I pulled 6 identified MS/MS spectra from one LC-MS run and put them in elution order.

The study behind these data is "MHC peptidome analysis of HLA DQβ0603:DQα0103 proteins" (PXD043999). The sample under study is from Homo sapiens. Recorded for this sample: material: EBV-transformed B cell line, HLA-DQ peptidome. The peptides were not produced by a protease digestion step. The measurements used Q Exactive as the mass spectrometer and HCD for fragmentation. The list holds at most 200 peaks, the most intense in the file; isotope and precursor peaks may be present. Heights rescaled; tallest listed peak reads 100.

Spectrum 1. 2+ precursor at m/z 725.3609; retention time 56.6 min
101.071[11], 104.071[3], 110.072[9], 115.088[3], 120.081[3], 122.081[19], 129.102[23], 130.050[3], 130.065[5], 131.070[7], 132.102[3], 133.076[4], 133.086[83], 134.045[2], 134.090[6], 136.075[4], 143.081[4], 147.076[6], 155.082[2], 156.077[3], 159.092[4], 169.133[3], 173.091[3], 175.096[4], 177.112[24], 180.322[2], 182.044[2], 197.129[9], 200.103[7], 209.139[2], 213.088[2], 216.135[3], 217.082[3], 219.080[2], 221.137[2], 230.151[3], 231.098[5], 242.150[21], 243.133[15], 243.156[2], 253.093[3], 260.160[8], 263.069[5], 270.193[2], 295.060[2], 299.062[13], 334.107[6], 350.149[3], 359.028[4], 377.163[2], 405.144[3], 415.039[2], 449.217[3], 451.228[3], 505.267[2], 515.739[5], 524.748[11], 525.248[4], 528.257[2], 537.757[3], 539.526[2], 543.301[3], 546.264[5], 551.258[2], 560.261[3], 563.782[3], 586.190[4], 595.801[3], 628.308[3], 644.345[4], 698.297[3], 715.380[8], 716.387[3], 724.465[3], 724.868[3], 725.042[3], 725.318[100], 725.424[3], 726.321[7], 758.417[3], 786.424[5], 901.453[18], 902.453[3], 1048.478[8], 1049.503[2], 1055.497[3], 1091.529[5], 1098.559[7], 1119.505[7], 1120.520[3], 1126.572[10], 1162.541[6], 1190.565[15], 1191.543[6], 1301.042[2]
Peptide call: LRSWTAADM(ox)AAQI [high, 99%]
Modifications: oxidation on M9
Molecular formula: C62H100N18O20S
Mass error: -0.7 ppm
Peak labels: 101.071 (immonium Q), 132.102 (y1), 159.092 (immonium W), 242.150 (y2-H2O), 243.133 (y2-NH3), 243.156 (y2-H2O isotope), 260.160 (y2), 270.193 (b2), 334.107 (int(ADM(ox))), 405.144 (int(AADM(ox))), 451.228 (b8++), 515.739 (b9-H2O++), 524.748 (b9++), 525.248 (b9++ isotope), 543.301 (b4), 551.258 (b10-H2O++), 560.261 (b10++), 644.345 (b5), 715.380 (b6), 716.387 (b6 isotope), 786.424 (b7), 901.453 (b8), 902.453 (b8 isotope), 1048.478 (b9), 1091.529 (a10), 1119.505 (b10), 1162.541 (y11-H2O), 1190.565 (b11)

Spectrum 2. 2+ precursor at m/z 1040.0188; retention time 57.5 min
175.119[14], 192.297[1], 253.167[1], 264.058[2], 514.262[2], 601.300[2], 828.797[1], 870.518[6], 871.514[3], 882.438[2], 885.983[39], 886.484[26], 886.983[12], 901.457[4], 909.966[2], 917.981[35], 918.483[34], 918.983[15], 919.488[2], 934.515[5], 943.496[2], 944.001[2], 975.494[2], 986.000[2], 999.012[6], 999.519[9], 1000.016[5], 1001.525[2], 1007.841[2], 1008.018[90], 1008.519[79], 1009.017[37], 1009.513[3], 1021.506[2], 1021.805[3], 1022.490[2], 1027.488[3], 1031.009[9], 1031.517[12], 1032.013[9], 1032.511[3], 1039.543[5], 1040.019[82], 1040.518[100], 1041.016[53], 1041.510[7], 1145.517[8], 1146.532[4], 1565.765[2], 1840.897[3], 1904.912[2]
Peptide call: EDLRSWTAADM(ox)AAQITKR [fairly high, 90%]
Modifications: oxidation on M11
Molecular formula: C87H143N27O30S
Mass error: +0.7 ppm
Peak labels: 175.119 (y1), 514.262 (b4), 601.300 (b5), 870.518 (y8-CH4SO), 871.514 (y8-CH4SO isotope), 885.983 (y16-CH4SO++), 886.484 (y16-CH4SO++ isotope), 886.983 (y16-CH4SO++ 2nd isotope), 917.981 (y16++), 918.483 (y16++ isotope), 918.983 (y16++ 2nd isotope), 919.488 (y16++ 3rd isotope), 934.515 (y8), 943.496 (y17-CH4SO++), 944.001 (y17-CH4SO++ isotope), 975.494 (y17++), 1008.018 (precursor-CH4SO++), 1008.519 (precursor-CH4SO++ isotope), 1009.017 (precursor-CH4SO++ 2nd isotope), 1009.513 (precursor-CH4SO++ 3rd isotope), 1031.009 (precursor-H2O++), 1031.517 (precursor-H2O++ isotope), 1032.013 (precursor-H2O++ 2nd isotope), 1032.511 (precursor-H2O++ 3rd isotope), 1040.019 (precursor++), 1040.518 (precursor++ isotope), 1041.016 (precursor++ 2nd isotope), 1041.510 (precursor++ 3rd isotope), 1145.517 (b10), 1565.765 (y14), 1904.912 (b17)

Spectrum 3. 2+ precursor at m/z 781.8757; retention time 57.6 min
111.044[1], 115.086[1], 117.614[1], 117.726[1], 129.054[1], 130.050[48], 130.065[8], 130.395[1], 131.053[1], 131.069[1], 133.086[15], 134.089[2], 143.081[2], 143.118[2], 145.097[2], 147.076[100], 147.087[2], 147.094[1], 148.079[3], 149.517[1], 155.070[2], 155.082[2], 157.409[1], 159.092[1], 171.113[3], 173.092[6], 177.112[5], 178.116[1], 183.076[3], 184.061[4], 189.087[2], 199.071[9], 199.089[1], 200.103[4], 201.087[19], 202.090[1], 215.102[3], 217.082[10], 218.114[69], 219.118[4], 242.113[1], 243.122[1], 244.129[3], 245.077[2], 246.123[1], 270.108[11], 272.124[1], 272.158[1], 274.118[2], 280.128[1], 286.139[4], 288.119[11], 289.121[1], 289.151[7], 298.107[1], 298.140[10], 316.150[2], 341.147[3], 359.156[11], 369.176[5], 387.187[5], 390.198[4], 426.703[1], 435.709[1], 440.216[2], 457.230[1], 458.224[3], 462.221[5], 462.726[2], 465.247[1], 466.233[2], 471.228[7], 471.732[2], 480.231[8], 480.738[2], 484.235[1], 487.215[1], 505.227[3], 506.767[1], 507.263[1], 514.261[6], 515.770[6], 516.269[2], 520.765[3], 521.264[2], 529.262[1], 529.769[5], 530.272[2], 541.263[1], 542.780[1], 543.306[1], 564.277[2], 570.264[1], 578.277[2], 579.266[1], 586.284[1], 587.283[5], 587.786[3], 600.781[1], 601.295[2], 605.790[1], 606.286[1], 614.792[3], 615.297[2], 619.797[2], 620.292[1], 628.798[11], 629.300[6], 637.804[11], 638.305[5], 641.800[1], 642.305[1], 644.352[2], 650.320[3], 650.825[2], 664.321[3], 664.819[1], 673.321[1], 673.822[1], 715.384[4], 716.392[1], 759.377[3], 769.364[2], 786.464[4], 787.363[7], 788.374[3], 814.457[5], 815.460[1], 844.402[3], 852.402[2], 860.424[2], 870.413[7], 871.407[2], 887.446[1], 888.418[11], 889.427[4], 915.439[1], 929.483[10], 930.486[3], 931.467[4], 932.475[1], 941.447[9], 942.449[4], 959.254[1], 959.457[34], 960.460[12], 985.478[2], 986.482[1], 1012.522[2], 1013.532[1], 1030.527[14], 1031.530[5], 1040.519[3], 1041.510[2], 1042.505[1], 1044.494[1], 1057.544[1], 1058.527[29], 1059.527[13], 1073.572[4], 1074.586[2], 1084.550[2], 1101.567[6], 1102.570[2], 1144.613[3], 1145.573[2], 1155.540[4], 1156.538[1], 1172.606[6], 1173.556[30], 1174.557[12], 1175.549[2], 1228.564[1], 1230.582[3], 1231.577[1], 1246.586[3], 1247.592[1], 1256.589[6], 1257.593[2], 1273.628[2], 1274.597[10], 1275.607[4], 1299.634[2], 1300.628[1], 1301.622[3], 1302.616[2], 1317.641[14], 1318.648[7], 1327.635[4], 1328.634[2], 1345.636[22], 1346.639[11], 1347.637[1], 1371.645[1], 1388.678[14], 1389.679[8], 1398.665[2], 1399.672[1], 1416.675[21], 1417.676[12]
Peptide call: EDLRSWTAVDTAAQ [high, 99%]
Modifications: none
Molecular formula: C66H103N19O25
Mass error: -0.3 ppm
Peak labels: 115.086 (int(AA-CO)), 130.050 (y1-NH3), 131.053 (y1-NH3 isotope), 143.081 (int(AA)), 143.118 (int(AV-CO)), 145.097 (int(TA-CO)), 147.076 (y1), 148.079 (y1 isotope), 155.082 (int(TA-H2O)), 159.092 (immonium W), 171.113 (int(AV)), 173.092 (int(TA)), 200.103 (y2-H2O), 201.087 (y2-NH3), 202.090 (y2-NH3 isotope), 215.102 (int(VD)), 217.082 (a2), 218.114 (y2), 219.118 (y2 isotope), 244.129 (int(TAA)), 245.077 (b2), 246.123 (int(SW-CO)), 270.108 (int(DTA-H2O)), 272.124 (y3-NH3), 272.158 (int(TAV)), 274.118 (int(SW)), 286.139 (int(AVD)), 288.119 (int(DTA)), 289.121 (int(DTA) isotope), 289.151 (y3), 298.140 (int(VDT-H2O)), 316.150 (int(VDT)), 359.156 (int(DTAA)), 387.187 (int(TAVD)), 390.198 (y4), 435.709 (b7-H2O++), 471.228 (b8-H2O++), 471.732 (b8-H2O++ isotope), 480.231 (b8++), 480.738 (b8++ isotope), 487.215 (y5-H2O), 505.227 (y5), 514.261 (b4), 520.765 (b9-H2O++), 521.264 (b9-H2O++ isotope), 529.769 (b9++), 530.272 (b9++ isotope), 543.306 (int(LRSW)), 578.277 (b10-H2O++), 586.284 (y6-H2O), 587.283 (b10++), 587.786 (b10++ isotope), 601.295 (b5), 628.798 (b11-H2O++), 629.300 (b11-H2O++ isotope), 637.804 (b11++), 638.305 (b11++ isotope), 664.321 (b12-H2O++), 664.819 (b12-H2O++ isotope), 673.321 (b12++), 673.822 (b12++ isotope), 769.364 (b6-H2O), 860.424 (a7), 870.413 (b7-H2O), 888.418 (b7), 889.427 (b7 isotope), 931.467 (a8), 932.475 (a8 isotope), 941.447 (b8-H2O), 942.449 (b8-H2O isotope), 959.457 (b8), 960.460 (b8 isotope), 1030.527 (a9), 1031.530 (a9 isotope), 1040.519 (b9-H2O), 1041.510 (b9-NH3), 1042.505 (b9-NH3 isotope), 1058.527 (b9), 1059.527 (b9 isotope), 1155.540 (b10-H2O), 1156.538 (b10-H2O isotope), 1173.556 (b10), 1174.557 (b10 isotope), 1256.589 (b11-H2O), 1257.593 (b11-H2O isotope), 1274.597 (b11), 1275.607 (b11 isotope), 1317.641 (a12), 1318.648 (a12 isotope), 1327.635 (b12-H2O), 1328.634 (b12-H2O isotope), 1345.636 (b12), 1346.639 (b12 isotope), 1347.637 (b12 2nd isotope), 1388.678 (a13), 1389.679 (a13 isotope), 1398.665 (b13-H2O), 1399.672 (b13-H2O isotope), 1416.675 (b13), 1417.676 (b13 isotope)

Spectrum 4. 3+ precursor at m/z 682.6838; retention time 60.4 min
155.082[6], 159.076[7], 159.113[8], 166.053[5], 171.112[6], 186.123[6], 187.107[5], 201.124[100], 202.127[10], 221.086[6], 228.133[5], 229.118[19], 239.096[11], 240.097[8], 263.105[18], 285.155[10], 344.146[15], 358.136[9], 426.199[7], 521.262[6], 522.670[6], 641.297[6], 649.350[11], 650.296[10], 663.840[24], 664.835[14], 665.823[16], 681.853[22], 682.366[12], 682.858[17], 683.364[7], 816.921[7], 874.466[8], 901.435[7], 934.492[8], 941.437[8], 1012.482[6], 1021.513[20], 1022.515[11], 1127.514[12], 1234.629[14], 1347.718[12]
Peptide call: DIDANGILNVSAVDKSTGKE [fairly high, 90%]
Modifications: none
Molecular formula: C85H144N24O34
Mass error: +0.9 ppm
Peak labels: 159.076 (int(SA)), 159.113 (int(VS-CO)), 171.112 (int(GI)), 186.123 (int(GK)), 187.107 (int(VS)), 201.124 (a2), 202.127 (a2 isotope), 228.133 (int(LN)), 229.118 (b2), 285.155 (int(NGI)), 344.146 (b3), 358.136 (int(DANG)), 521.262 (y5), 649.350 (y6), 934.492 (y9), 1021.513 (y10), 1022.515 (y10 isotope), 1234.629 (y12), 1347.718 (y13)

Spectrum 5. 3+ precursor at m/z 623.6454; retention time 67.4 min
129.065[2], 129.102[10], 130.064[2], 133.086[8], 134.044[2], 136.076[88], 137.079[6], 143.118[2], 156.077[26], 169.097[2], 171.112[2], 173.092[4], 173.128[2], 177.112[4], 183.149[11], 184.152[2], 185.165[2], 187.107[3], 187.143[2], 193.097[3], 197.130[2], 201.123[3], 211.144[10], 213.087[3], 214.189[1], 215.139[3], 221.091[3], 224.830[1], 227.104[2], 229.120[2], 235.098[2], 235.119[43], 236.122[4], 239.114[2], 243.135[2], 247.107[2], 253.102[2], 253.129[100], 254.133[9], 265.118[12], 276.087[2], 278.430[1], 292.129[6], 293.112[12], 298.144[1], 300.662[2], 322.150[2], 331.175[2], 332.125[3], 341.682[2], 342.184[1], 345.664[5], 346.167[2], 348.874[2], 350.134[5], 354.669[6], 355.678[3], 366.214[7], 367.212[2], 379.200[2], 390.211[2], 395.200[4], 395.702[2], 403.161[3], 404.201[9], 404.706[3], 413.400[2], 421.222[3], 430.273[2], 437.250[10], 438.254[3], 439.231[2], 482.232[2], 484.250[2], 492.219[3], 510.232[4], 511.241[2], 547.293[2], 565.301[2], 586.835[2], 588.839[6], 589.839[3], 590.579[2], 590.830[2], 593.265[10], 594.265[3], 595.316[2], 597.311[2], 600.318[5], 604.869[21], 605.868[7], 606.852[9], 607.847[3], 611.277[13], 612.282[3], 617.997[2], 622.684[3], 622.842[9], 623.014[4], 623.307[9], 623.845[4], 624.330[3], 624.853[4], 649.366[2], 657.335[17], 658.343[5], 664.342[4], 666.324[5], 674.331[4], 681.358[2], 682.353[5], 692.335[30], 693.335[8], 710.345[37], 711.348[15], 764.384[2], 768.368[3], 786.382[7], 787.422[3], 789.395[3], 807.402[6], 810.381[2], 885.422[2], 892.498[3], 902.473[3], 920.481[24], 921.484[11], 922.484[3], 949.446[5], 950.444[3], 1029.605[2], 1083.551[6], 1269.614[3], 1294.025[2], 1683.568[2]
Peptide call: DGVTHTVPIYEGYALPH [high, 99%]
Modifications: none
Molecular formula: C86H125N21O26
Mass error: +2.1 ppm
Peak labels: 136.076 (immonium Y), 137.079 (immonium Y isotope), 156.077 (y1), 173.128 (int(VT-CO)), 183.149 (int(PI-CO)), 184.152 (int(PI-CO) isotope), 193.097 (int(GY-CO)), 197.130 (int(VP)), 201.123 (int(VT)), 211.144 (int(PI)), 221.091 (int(GY)), 235.119 (y2-H2O), 236.122 (y2-H2O isotope), 239.114 (int(TH)), 253.129 (y2), 254.133 (y2 isotope), 265.118 (int(YE-CO)), 292.129 (int(GYA)), 293.112 (int(YE)), 300.662 (y5++), 332.125 (int(YEG-H2O)), 350.134 (int(YEG)), 355.678 (b7++), 366.214 (y3), 395.200 (b8-H2O++), 395.702 (b8-H2O++ isotope), 404.201 (b8++), 404.706 (b8++ isotope), 437.250 (y4), 438.254 (y4 isotope), 439.231 (int(VTHT)), 492.219 (b5-H2O), 510.232 (b5), 593.265 (b6-H2O), 594.265 (b6-H2O isotope), 600.318 (y5), 611.277 (b6), 612.282 (b6 isotope), 657.335 (y6), 658.343 (y6 isotope), 682.353 (a7), 692.335 (b7-H2O), 693.335 (b7-H2O isotope), 710.345 (b7), 711.348 (b7 isotope), 768.368 (y7-H2O), 786.382 (y7), 789.395 (b8-H2O), 807.402 (b8), 902.473 (b9-H2O), 920.481 (b9), 921.484 (b9 isotope), 922.484 (b9 2nd isotope), 949.446 (y8), 950.444 (y8 isotope), 1083.551 (b10), 1269.614 (b12)

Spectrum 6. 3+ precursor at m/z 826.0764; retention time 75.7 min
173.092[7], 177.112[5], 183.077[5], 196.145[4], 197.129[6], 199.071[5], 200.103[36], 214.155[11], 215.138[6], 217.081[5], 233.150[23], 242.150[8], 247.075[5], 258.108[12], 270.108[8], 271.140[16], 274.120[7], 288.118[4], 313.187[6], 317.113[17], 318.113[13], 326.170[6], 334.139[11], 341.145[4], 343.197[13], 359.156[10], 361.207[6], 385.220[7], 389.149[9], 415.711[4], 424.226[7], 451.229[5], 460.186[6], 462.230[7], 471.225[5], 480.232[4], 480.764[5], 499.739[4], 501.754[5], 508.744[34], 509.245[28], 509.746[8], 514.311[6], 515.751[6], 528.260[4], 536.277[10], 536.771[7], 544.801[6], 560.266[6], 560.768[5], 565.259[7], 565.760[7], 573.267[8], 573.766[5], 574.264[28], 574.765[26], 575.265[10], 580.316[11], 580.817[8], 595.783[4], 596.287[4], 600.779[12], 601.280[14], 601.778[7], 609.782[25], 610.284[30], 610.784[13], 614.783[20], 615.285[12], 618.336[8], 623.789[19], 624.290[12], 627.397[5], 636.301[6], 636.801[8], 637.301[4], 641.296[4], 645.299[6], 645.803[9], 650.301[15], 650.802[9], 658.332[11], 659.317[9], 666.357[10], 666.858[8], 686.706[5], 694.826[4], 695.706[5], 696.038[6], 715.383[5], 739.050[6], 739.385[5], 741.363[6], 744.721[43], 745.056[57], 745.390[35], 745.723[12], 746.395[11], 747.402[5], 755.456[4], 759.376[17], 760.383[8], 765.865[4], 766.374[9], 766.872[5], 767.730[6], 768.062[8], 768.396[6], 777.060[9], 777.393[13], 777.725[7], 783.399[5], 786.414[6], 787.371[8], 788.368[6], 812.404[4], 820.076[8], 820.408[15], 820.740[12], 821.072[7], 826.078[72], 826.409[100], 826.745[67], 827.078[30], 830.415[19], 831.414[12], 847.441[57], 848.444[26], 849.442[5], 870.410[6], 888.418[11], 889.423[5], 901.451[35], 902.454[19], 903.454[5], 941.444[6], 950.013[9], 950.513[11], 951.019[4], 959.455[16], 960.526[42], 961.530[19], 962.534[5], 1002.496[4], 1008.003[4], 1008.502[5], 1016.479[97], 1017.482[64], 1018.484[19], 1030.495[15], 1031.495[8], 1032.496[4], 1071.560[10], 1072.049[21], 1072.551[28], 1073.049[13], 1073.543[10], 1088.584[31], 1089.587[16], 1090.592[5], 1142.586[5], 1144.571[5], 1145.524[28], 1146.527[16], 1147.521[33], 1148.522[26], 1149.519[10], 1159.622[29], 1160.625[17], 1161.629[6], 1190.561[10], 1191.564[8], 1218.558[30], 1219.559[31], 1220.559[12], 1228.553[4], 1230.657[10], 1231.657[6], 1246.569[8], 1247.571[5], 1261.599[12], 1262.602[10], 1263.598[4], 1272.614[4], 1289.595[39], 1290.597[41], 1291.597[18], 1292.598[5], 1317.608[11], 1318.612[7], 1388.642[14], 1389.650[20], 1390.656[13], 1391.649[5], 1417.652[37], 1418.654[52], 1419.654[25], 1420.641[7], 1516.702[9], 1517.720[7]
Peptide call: EDLRSWTAADTAAQITQRKWE [high, 99%]
Modifications: none
Molecular formula: C107H166N32O36
Mass error: -2.8 ppm
Peak labels: 217.081 (a2), 258.108 (int(AAD)), 270.108 (int(ADT-H2O)), 271.140 (int(AAQ)), 288.118 (int(ADT)), 313.187 (int(AQI)), 334.139 (y2), 343.197 (int(QIT)), 359.156 (int(TAAD)), 385.220 (int(DLR)), 415.711 (y6-NH3++), 424.226 (y6++), 462.230 (y3), 471.225 (b8-H2O++), 480.232 (b8++), 480.764 (y7++), 514.311 (int(TQRK)), 515.751 (b9++), 536.277 (y8-NH3++), 544.801 (y8++), 573.267 (b10++), 573.766 (b10++ isotope), 580.316 (y9++), 580.817 (y9++ isotope), 614.783 (b11-H2O++), 615.285 (b11-H2O++ isotope), 618.336 (y4), 623.789 (b11++), 624.290 (b11++ isotope), 650.301 (b12-H2O++), 650.802 (b12-H2O++ isotope), 666.357 (y11++), 666.858 (y11++ isotope), 694.826 (b13++), 744.721 (y19+++), 745.056 (y19+++ isotope), 745.390 (y19+++ 2nd isotope), 745.723 (y19+++ 3rd isotope), 759.376 (a6), 760.383 (a6 isotope), 787.371 (b6), 788.368 (b6 isotope), 820.076 (precursor-H2O+++), 820.408 (precursor-NH3+++), 820.740 (precursor-NH3+++ isotope), 821.072 (precursor-NH3+++ 2nd isotope), 826.078 (precursor+++), 826.409 (precursor+++ isotope), 826.745 (precursor+++ 2nd isotope), 827.078 (precursor+++ 3rd isotope), 830.415 (y6-NH3), 831.414 (y6-NH3 isotope), 847.441 (y6), 848.444 (y6 isotope), 849.442 (y6 2nd isotope), 870.410 (b7-H2O), 888.418 (b7), 889.423 (b7 isotope), 941.444 (b8-H2O), 959.455 (b8), 960.526 (y7), 961.530 (y7 isotope), 962.534 (y7 2nd isotope), 1002.496 (a9), 1008.003 (b18++), 1008.502 (b18++ isotope), 1030.495 (b9), 1031.495 (b9 isotope), 1032.496 (b9 2nd isotope), 1071.560 (y8-NH3), 1072.049 (b19++), 1072.551 (b19++ isotope), 1073.049 (b19++ 2nd isotope), 1073.543 (b19++ 3rd isotope), 1088.584 (y8), 1089.587 (y8 isotope), 1090.592 (y8 2nd isotope), 1142.586 (y9-NH3), 1145.524 (b10), 1146.527 (b10 isotope), 1159.622 (y9), 1160.625 (y9 isotope), 1161.629 (y9 2nd isotope), 1228.553 (b11-H2O), 1230.657 (y10), 1231.657 (y10 isotope), 1246.569 (b11), 1247.571 (b11 isotope), 1317.608 (b12), 1318.612 (b12 isotope), 1388.642 (b13), 1389.650 (b13 isotope), 1390.656 (b13 2nd isotope), 1391.649 (b13 3rd isotope), 1516.702 (b14)